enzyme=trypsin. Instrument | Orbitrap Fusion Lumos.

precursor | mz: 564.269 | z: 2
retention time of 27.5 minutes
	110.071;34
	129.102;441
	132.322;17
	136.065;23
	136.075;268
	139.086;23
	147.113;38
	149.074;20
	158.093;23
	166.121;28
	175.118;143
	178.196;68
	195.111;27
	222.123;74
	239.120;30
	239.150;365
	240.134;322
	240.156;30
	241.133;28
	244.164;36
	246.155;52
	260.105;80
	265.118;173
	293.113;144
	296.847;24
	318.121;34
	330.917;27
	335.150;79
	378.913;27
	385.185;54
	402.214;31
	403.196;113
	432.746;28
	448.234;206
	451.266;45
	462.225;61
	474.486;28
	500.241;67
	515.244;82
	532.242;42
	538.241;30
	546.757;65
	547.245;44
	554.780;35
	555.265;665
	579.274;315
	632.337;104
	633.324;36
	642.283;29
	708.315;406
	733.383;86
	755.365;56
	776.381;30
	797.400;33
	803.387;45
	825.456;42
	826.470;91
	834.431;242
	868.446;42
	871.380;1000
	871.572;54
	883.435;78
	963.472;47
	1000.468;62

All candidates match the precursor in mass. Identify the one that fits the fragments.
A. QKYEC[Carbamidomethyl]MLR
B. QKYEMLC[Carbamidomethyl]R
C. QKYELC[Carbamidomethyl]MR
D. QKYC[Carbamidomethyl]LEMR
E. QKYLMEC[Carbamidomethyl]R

The answer is QKYEMLC[Carbamidomethyl]R, option B. Counting the matched b and y ions gives 5 for A, 7 for B, 5 for C, 4 for D and 5 for E.

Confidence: 0.99
Peak labels: {"136.075": "Y immonium", "158.093": "y(1)-NH3", "175.118": "y(1)", "239.150": "b(2)-H2O", "240.134": "b(2)-NH3", "265.118": "int. YE-CO", "293.113": "int. YE", "318.121": "y(2)-NH3", "335.150": "y(2)", "402.214": "b(3)-H2O", "403.196": "b(3)-NH3", "448.234": "y(3)", "500.241": "y(7)^2+", "532.242": "b(4)-NH3", "555.265": "precursor-H2O^2+", "579.274": "y(4)", "708.315": "y(5)", "871.380": "y(6)"}